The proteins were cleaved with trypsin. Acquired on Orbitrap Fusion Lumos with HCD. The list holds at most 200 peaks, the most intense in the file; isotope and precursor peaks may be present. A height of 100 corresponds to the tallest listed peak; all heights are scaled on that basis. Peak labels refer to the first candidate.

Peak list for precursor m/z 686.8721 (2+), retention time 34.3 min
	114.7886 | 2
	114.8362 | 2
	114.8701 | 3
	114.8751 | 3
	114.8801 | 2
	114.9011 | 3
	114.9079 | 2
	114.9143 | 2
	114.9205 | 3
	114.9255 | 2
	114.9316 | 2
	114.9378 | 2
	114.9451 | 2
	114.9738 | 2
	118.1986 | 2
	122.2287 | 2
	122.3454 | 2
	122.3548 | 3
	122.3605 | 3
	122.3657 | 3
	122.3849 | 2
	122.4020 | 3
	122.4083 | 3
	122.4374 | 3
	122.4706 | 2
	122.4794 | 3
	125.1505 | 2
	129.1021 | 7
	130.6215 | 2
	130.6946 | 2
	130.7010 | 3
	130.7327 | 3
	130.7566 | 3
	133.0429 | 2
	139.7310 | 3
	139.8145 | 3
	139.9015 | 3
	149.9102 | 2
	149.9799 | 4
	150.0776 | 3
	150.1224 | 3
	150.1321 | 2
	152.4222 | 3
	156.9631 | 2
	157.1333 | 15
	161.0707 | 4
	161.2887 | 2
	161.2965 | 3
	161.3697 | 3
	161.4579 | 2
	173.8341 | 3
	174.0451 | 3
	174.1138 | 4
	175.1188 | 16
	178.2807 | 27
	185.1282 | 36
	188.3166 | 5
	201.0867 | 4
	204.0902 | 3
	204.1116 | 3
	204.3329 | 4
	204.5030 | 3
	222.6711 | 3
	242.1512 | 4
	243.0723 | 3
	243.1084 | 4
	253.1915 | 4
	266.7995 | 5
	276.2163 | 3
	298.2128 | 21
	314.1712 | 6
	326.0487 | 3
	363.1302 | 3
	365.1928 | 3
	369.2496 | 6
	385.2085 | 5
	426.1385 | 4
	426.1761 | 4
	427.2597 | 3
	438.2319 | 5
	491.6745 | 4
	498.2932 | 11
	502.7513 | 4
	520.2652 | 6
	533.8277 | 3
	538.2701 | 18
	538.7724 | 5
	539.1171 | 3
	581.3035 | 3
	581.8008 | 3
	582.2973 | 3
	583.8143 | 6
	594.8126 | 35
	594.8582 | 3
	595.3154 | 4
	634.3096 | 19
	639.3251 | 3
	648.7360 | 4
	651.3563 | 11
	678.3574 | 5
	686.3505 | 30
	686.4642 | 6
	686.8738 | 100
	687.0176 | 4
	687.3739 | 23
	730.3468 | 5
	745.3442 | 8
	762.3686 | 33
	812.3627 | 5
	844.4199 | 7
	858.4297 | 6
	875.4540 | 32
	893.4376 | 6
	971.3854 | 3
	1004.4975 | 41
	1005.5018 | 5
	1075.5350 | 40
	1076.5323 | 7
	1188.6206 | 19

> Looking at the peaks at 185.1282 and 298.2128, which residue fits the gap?
Gap 113.0846: leucine or isoleucine (L/I), residue mass 113.0841.

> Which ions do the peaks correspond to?
y1 +R: 175.12
y4 +GC[Carbamidomethyl]K: 520.27
y5 +N: 634.31
y6 +Q: 762.37
y7 +I: 875.45
y7++: 438.23
y8 +E: 1004.50
y8++: 502.75
y9 +A: 1075.54
y9++: 538.27
y10 +L: 1188.62
y10++: 594.81
y11++ +L: 651.36
b2 +AL: 185.13
b3 +L: 298.21
b4 +A: 369.25
b5 +E: 498.29
y6-NH3: 745.34
y7-NH3: 858.43
a2: 157.13
prec-NH3++: 678.36
prec++: 686.87
internal-AE: 201.09
internal-IQ: 242.15
internal-QN: 243.11
internal-LAE: 314.17
C(cam) immonium: 133.04
y9++ isotope: 538.77
y10++ isotope: 595.32
prec++ isotope: 687.37
y8 isotope: 1005.50
y9 isotope: 1076.53

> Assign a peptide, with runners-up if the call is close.
ALLAEIQNGC[Carbamidomethyl]KR
Assignment confidence: 0.99

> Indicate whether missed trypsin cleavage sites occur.
The count is 1, after K11.